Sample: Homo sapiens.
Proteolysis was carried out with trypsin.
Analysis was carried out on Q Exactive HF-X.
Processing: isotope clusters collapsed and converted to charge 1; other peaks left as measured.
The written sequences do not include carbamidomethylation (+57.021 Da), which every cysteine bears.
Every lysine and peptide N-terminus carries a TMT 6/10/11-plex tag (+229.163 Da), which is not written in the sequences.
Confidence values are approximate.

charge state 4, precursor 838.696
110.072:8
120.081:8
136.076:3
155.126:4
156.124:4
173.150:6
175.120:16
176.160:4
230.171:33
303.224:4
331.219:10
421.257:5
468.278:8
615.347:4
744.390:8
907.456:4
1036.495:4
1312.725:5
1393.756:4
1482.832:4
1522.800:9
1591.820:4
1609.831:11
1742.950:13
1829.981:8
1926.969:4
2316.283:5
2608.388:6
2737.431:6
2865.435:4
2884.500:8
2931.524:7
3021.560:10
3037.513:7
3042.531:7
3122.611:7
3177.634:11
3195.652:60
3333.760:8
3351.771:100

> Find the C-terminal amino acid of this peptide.
Arginine, symbol R.

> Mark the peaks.
y1 at 175.120, y3 at 421.257, y9 at 1312.725, y11 at 1482.832, y13 at 1742.950, y14 at 1829.981, y16 at 2316.283, y18 at 2608.388, y19 at 2737.431, y20 at 2884.500, y21 at 3021.560, b1 at 331.219, b2 at 468.278, b3 at 615.347, b4 at 744.390, b5 at 907.456, b6 at 1036.495, b7 at 1393.756, b8 at 1522.800, b9 at 1609.831, b12 at 1926.969, b19 at 2931.524, b21 at 3177.634, b9-H2O at 1591.820, a1 at 303.224, prec at 3351.771, imm. H at 110.072, imm. F at 120.081, imm. Y at 136.076, whole tag at 230.171

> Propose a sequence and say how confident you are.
{"THFEYEKESPYGLSFNKGEVFR": 0.99}

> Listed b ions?
b1, b2, b3, b4, b5, b6, b7, b8, b9, b12, b19 and b21.

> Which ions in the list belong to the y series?
y1, y3, y9, y11, y13, y14, y16, y18, y19, y20 and y21.